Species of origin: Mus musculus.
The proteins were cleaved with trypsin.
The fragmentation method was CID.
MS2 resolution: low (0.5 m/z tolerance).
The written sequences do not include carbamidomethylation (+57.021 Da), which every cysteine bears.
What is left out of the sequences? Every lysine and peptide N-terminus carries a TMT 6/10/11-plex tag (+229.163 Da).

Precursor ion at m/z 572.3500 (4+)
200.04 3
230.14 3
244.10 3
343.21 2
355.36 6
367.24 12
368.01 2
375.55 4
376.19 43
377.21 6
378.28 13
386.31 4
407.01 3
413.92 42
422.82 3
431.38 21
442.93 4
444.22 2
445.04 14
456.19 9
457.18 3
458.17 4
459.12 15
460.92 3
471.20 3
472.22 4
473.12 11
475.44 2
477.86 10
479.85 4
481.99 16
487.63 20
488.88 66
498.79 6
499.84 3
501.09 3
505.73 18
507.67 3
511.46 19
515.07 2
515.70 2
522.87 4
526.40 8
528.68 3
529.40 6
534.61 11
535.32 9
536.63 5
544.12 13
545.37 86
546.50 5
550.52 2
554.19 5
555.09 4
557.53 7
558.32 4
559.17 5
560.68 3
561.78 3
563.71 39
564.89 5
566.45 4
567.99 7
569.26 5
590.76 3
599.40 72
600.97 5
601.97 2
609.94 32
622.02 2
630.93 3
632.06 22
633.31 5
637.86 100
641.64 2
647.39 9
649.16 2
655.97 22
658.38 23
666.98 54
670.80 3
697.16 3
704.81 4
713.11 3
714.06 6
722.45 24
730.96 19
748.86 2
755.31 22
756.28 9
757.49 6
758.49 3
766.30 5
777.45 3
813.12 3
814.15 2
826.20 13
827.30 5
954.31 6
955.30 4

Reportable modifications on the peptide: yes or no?
No, none to report.

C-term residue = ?
Lysine (K)

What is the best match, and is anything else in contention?
LLLWAQNELDQKK
Posterior probability: 99%

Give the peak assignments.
[(343.21, "b1+"), (367.24, "y2++"), (376.19, "y1+"), (377.21, "y1+ M+1"), (378.28, "b4++"), (413.92, "b5++"), (431.38, "y3++"), (445.04, "y7+++"), (456.19, "b2+"), (457.18, "b2+ M+1"), (477.86, "b6++"), (487.63, "y8+++"), (488.88, "y4++"), (511.46, "y9+++"), (534.61, "b7++"), (545.37, "y5++"), (569.26, "b3+"), (599.40, "b8++"), (609.94, "y6++"), (655.97, "b9++"), (666.98, "y7++"), (730.96, "y8++"), (755.31, "b4+"), (756.28, "b4+ M+1"), (826.20, "b5+"), (827.30, "b5+ M+1"), (954.31, "b6+"), (955.30, "b6+ M+1")]

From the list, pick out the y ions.
y1, y2, y3, y4, y5, y6, y7, y8 and y9.

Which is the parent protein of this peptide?
Glucose-induced degradation protein 8 homolog (Gid8, Q9D7M1), residues 198 to 210.

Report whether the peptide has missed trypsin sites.
1 left uncut: after K12.